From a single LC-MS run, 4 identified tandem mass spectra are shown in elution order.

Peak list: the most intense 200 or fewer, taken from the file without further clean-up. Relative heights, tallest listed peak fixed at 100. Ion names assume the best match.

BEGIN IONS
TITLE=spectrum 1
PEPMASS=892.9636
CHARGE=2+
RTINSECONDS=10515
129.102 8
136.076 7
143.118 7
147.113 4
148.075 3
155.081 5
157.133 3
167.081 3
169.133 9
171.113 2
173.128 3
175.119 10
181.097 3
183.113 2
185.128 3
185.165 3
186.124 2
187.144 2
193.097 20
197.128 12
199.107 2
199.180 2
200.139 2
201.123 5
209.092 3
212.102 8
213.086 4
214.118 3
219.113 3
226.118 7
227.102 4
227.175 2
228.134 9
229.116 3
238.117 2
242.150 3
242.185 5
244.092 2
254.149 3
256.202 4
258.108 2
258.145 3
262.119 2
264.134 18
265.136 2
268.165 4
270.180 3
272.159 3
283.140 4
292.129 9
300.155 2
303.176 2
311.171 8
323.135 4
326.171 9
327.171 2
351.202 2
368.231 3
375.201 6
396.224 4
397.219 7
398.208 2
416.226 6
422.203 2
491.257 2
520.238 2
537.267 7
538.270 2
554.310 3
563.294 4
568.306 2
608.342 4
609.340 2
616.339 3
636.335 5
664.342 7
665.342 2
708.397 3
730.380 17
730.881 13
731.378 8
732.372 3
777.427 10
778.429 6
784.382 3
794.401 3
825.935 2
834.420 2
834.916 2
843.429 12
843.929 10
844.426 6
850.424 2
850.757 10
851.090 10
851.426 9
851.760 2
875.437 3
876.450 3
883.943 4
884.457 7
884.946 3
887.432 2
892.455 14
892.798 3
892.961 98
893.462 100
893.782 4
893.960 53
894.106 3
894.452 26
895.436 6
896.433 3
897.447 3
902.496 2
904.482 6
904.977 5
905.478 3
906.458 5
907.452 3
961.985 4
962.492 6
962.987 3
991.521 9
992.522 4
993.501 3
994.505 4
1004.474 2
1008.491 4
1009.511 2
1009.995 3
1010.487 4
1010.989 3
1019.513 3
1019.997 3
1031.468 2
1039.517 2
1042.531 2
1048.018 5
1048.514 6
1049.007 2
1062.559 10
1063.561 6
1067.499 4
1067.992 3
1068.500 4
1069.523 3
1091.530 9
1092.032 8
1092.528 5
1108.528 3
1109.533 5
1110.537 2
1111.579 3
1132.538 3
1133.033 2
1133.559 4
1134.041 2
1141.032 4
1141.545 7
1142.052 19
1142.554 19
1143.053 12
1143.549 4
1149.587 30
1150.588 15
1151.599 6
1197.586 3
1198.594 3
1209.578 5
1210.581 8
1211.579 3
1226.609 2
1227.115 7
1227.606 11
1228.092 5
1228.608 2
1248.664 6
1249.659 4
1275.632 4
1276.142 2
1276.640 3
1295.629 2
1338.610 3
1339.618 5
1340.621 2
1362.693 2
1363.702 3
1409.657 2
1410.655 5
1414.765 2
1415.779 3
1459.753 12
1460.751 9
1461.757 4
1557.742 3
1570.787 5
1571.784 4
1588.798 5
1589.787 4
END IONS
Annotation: 175.119 is y1, 416.226 is y4, 563.294 is y5, 664.342 is y6, 777.427 is y7, 991.521 is y9, 1062.559 is y10, 1149.587 is y11, 1248.664 is y12, 1362.693 is y13, 1459.753 is y14, 730.380 is y14++, 1588.798 is y15, 843.429 is y16++, 197.128 is b2, 326.171 is b3, 537.267 is b5, 636.335 is b6, 794.401 is b8, 1008.491 is b10, 1570.787 is y15-H2O, 834.420 is y16-H2O++, 520.238 is b5-NH3, 876.450 is b9-NH3, 169.133 is a2, 608.342 is a6, 884.457 is prec-NH3++, 892.961 is prec++, 258.145 is internal-VSA, 311.171 is internal-PNV, 568.306 is internal-PNVSAV, 327.171 is b3 13C, 538.270 is b5 13C, 609.340 is a6 13C, 665.342 is y6 13C, 730.881 is y14++ 13C, 731.378 is y14++ 13C2, 778.429 is y7 13C, 834.916 is y16-H2O++ 13C, 843.929 is y16++ 13C, 844.426 is y16++ 13C2, 893.462 is prec++ 13C, 893.960 is prec++ 13C2, 992.522 is y9 13C, 1063.561 is y10 13C, 1150.588 is y11 13C, 1151.599 is y11 13C2, 1249.659 is y12 13C, 1363.702 is y13 13C, 1460.751 is y14 13C, 1461.757 is y14 13C2, 1571.784 is y15-H2O 13C
Call: VPT(+27.99)PNVSAVDLTFGPSR
Reliability: 90%
Competing matches: none found
Molecular formula: C79H125N21O26 | Order not shown by the fragments: V9-D10, G14-S16

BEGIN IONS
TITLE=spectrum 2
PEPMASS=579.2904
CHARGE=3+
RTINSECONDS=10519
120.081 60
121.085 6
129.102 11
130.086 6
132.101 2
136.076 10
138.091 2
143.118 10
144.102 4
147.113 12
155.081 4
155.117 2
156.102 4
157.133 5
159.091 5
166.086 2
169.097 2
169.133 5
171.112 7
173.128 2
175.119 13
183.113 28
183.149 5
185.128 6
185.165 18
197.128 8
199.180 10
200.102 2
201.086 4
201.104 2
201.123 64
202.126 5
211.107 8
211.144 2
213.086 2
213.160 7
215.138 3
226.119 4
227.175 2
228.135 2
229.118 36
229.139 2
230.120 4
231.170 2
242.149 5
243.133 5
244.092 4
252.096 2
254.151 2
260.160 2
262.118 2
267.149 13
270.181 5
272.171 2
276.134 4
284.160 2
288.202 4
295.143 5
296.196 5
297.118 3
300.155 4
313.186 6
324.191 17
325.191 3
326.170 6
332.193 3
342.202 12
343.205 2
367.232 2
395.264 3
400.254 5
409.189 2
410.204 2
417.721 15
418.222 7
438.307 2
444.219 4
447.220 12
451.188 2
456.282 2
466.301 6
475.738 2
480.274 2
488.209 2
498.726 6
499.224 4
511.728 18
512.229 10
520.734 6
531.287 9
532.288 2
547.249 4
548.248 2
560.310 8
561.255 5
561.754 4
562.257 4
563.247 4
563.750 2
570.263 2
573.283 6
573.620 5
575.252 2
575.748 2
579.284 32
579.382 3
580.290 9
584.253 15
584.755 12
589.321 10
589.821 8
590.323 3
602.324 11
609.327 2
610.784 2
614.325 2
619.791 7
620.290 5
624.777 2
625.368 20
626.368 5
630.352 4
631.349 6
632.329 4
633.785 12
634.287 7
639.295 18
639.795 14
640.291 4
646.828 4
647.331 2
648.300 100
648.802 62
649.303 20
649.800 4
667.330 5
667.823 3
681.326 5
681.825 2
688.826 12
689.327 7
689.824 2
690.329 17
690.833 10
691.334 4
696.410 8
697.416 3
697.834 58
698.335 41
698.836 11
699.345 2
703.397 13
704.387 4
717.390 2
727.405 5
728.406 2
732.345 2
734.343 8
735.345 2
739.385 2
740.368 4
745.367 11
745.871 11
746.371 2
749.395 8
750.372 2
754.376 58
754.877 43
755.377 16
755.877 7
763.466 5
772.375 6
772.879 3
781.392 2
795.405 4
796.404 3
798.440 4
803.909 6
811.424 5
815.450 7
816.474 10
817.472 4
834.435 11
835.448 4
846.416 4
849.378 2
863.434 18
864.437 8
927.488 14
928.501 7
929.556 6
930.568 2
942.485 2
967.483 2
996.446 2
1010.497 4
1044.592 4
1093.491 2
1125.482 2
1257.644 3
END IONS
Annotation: 147.113 is y1, 400.254 is y4, 625.368 is y6, 313.186 is y6++, 696.410 is y7, 849.378 is y8, 996.446 is y9, 498.726 is y9++, 1125.482 is y10, 563.247 is y10++, 619.791 is y11++, 648.300 is y12++, 697.834 is y13++, 754.376 is y14++, 803.909 is y15++, 229.118 is b2, 342.202 is b3, 129.102 is y1-H2O, 130.086 is y1-NH3, 610.784 is y11-H2O++, 639.295 is y12-H2O++, 688.826 is y13-H2O++, 745.367 is y14-H2O++, 795.405 is y15-NH3++, 211.107 is b2-H2O, 324.191 is b3-H2O, 1093.491 is b10-H2O, 201.123 is a2, 573.283 is prec-H2O+++, 143.118 is internal-GI-CO, 155.081 is internal-GP, 169.097 is internal-AP, 169.133 is internal-PV-CO, 171.112 is internal-GI, 185.165 is internal-VL-CO, 197.128 is internal-PV, 213.160 is internal-VL, 215.138 is internal-IE-CO, 226.119 is internal-PQ, 243.133 is internal-IE, 254.151 is internal-GPV, 270.181 is internal-LVG, 300.155 is internal-GIE, 447.220 is internal-GIEF, 120.081 is Imm-F, 121.085 is Imm-F 13C, 202.126 is a2 13C, 230.120 is b2 13C, 343.205 is b3 13C, 499.224 is y9++ 13C, 563.750 is y10++ 13C, 573.620 is prec-H2O+++ 13C, 620.290 is y11++ 13C, 626.368 is y6 13C, 639.795 is y12-H2O++ 13C, 640.291 is y12-H2O++ 13C2, 648.802 is y12++ 13C, 649.303 is y12++ 13C2, 649.800 is y12++ 13C3, 689.327 is y13-H2O++ 13C, 689.824 is y13-H2O++ 13C2, 697.416 is y7 13C, 698.335 is y13++ 13C, 698.836 is y13++ 13C2, 745.871 is y14-H2O++ 13C, 746.371 is y14-H2O++ 13C2, 754.877 is y14++ 13C, 755.377 is y14++ 13C2, 755.877 is y14++ 13C3
Call: EVLVGIEFDAPQGPVK with a calcium ion in place of two protons (+37.947 Da) (unlocalised)
Reliability: 90%
Competing matches: none found

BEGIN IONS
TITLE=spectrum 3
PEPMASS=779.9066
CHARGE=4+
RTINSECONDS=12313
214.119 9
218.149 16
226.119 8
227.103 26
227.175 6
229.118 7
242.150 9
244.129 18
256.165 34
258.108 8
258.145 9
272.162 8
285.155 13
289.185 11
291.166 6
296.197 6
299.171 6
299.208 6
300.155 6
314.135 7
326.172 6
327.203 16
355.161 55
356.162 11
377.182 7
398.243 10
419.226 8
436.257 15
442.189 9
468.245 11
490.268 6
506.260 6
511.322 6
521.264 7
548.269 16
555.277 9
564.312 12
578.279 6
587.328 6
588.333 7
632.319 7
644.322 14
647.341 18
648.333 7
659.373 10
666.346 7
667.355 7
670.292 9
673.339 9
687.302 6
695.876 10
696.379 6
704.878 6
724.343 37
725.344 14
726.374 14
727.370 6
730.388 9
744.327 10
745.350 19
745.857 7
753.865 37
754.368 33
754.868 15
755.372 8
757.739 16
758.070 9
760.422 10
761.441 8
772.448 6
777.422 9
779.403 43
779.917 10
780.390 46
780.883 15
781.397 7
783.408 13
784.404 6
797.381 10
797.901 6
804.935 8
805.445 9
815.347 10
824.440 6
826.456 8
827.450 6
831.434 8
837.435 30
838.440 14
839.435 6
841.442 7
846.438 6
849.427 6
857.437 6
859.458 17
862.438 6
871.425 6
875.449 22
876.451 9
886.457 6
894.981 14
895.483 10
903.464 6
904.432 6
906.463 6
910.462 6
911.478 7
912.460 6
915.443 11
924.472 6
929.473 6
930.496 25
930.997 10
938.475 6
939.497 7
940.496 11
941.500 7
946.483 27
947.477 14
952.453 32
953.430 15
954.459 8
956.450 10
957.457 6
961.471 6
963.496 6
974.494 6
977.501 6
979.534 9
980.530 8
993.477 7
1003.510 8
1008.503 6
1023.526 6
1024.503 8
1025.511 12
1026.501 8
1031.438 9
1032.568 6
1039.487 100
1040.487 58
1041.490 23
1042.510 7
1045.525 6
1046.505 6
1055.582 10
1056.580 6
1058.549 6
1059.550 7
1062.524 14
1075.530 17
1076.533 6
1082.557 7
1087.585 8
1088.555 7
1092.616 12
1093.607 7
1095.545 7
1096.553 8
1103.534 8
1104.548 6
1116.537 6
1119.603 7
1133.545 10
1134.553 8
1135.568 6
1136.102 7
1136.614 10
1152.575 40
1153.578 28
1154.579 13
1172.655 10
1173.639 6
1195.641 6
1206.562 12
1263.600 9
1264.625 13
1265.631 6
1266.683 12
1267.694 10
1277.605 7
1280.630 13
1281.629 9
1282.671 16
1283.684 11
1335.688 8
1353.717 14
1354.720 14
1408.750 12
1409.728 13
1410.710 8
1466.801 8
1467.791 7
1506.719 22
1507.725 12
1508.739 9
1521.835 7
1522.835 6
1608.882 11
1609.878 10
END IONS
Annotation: 218.149 is y2, 289.185 is y3, 436.257 is y4, 564.312 is y5, 724.343 is y6, 837.435 is y7, 952.453 is y8, 1039.487 is y9, 1152.575 is y10, 1280.630 is y11, 1506.719 is y13, 753.865 is y13++, 797.381 is y14++, 256.165 is b3, 327.203 is b4, 490.268 is b5, 783.408 is b8, 979.534 is b10, 1092.616 is b11, 1408.750 is b15, 704.878 is b15++, 1521.835 is b16, 1608.882 is b17, 804.935 is b17++, 272.162 is y3-NH3, 419.226 is y4-NH3, 1263.600 is y11-NH3, 745.350 is y13-NH3++, 695.876 is b15-H2O++, 299.208 is a4, 779.403 is prec++++, 258.145 is internal-GLS, 314.135 is internal-SPE, 355.161 is internal-PEQ, 442.189 is internal-SPEQ, 468.245 is internal-PEQL, 555.277 is internal-PEQLS, 356.162 is internal-PEQ 13C, 696.379 is b15-H2O++ 13C, 725.344 is y6 13C, 745.857 is y13-NH3++ 13C, 754.368 is y13++ 13C, 754.868 is y13++ 13C2, 755.372 is y13++ 13C3, 838.440 is y7 13C, 980.530 is b10 13C, 1040.487 is y9 13C, 1041.490 is y9 13C2, 1153.578 is y10 13C, 1154.579 is y10 13C2, 1281.629 is y11 13C, 1507.725 is y13 13C, 1508.739 is y13 13C2, 1522.835 is b16 13C, 1609.878 is b17 13C
Call: AAIAYGVHPVIGTTGLSPEQLSDLC(+57.02)QFAAK as its M+2 isotope
Reliability: 99%
Competing matches: none found
Molecular formula: C139H220N36O43S | Order not shown by the fragments: A1-I3, G6-H8, P9-V10, G12-G15, P18-E19, A29-K30

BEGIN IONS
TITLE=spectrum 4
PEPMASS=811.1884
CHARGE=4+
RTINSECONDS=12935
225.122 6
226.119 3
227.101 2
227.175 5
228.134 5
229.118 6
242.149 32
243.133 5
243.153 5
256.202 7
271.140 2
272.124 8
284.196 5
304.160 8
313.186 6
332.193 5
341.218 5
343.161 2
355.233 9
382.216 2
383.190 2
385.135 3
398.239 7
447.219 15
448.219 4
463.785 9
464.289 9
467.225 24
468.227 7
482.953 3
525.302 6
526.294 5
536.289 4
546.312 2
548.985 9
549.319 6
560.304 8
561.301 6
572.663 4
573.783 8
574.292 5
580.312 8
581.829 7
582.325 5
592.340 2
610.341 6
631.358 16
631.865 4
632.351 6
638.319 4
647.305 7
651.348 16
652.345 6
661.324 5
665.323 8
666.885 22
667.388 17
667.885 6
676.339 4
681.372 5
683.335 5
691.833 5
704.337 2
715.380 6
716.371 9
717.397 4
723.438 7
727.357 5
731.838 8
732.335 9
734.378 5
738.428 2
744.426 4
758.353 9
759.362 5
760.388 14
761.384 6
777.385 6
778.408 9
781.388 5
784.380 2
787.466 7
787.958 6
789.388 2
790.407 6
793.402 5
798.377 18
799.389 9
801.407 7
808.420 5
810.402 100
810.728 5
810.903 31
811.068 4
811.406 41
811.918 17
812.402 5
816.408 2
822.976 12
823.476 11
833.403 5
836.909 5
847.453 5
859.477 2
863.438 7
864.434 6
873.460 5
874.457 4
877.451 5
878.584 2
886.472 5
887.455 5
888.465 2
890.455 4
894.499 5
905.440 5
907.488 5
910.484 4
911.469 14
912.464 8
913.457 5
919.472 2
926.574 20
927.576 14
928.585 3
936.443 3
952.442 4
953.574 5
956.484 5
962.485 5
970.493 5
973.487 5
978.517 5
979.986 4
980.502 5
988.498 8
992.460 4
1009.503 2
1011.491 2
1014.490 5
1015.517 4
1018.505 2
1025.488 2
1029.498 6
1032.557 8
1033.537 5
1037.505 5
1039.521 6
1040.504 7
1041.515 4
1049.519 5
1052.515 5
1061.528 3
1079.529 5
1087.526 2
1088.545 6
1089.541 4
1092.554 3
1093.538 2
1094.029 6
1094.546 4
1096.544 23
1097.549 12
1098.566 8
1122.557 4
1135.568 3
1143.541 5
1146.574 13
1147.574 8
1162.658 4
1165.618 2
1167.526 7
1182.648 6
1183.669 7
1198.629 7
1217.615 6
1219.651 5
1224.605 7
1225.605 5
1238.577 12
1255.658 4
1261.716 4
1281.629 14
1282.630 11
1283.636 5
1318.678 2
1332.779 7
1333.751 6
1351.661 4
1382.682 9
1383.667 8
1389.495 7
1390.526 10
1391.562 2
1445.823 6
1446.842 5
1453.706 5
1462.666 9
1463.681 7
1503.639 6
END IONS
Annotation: 304.160 is y2, 467.225 is y3, 580.312 is y4, 651.348 is y5, 798.377 is y6, 911.469 is y7, 1039.521 is y8, 1096.544 is y9, 1224.605 is y10, 1281.629 is y11, 1382.682 is y12, 691.833 is y12++, 1453.706 is y13, 727.357 is y13++, 887.455 is y25+++, 962.485 is y27+++, 242.149 is b2, 355.233 is b3, 1162.658 is b10, 581.829 is b10++, 1261.716 is b11, 631.358 is b11++, 1332.779 is b12, 666.885 is b12++, 1445.823 is b13, 723.438 is b13++, 787.466 is b14++, 822.976 is b15++, 734.378 is y6-CH4SO, 1079.529 is y9-NH3, 1318.678 is y12-CH4SO, 683.335 is y12-NH3++, 789.388 is y15-H2O++, 225.122 is b2-NH3, 271.140 is internal-QAA, 284.196 is internal-VAL, 313.186 is internal-ALQ, 243.153 is b2 13C, 468.227 is y3 13C, 582.325 is b10++ 13C, 631.865 is b11++ 13C, 667.388 is b12++ 13C, 667.885 is b12++ 13C2, 823.476 is b15++ 13C, 1097.549 is y9 13C, 1225.605 is y10 13C, 1282.630 is y11 13C, 1283.636 is y11 13C2
Call: LQLPQRPETVVALQAAAATGQGQLM(+15.99)ALYER as its M+2 isotope
Reliability: 99%
Competing matches: none found
Molecular formula: C141H235N41O44S | Order not shown by the fragments: L1-Q2, P4-Q5, R6-V10, E29-R30

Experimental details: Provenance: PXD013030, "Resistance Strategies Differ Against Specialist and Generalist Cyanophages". Proteolysis was carried out with trypsin. These are HCD spectra acquired on Q Exactive.